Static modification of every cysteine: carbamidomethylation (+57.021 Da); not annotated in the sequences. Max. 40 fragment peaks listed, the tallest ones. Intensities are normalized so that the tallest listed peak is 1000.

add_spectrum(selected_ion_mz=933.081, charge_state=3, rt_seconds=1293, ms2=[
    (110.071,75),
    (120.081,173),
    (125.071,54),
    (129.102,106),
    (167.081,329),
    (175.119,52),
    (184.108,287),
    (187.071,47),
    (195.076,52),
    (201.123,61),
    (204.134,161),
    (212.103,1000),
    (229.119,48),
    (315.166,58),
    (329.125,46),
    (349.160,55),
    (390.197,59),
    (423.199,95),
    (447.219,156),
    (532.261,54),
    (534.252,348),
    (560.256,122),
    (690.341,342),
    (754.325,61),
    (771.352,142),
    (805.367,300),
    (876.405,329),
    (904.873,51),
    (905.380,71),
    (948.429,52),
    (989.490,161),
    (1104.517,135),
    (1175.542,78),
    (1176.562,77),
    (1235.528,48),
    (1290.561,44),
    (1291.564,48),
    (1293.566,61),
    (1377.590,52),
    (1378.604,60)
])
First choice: PNPNPNHPSSSGSFSDADLADGVSGGEGK (99%)
PTMs: none | Elemental formula: C115H173N35O47 | Theoretical neutral mass: 2796.2223 Da | From protein: CD99 antigen (CD99, P14209) | Measured neutral mass: 2796.221 Da | Stretches of unproven order: P1-N2, P3-N4, P5-H7, P8-S15, G22-V23, G26-E27, G28-K29
Fragment ions:
Imm-H	110.071
Imm-F	120.081
y1-H2O	129.102
a2	184.108
internal-DA	187.071
b2-NH3	195.076
internal-DL-CO	201.123
y2	204.134
b2	212.103
internal-DL	229.119
y3-H2O	315.166
internal-PNH	349.160
y4	390.197
b4	423.199
y5	447.219
y6	534.252
internal-PNPNH	560.256
y8	690.341
b15++	754.325
b7	771.352
y9	805.367
y10	876.405
b18++	904.873
b18++ 13C	905.380
y11	989.490
y12	1104.517
y13	1175.542
y27++	1293.566

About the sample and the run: Sample organism: Homo sapiens. Conditions of this sample: run type: fraction series; material: post-mortem brain tissue; clinical group: dementia; fraction: ERLIC fraction 13. Fragment ions were generated by HCD.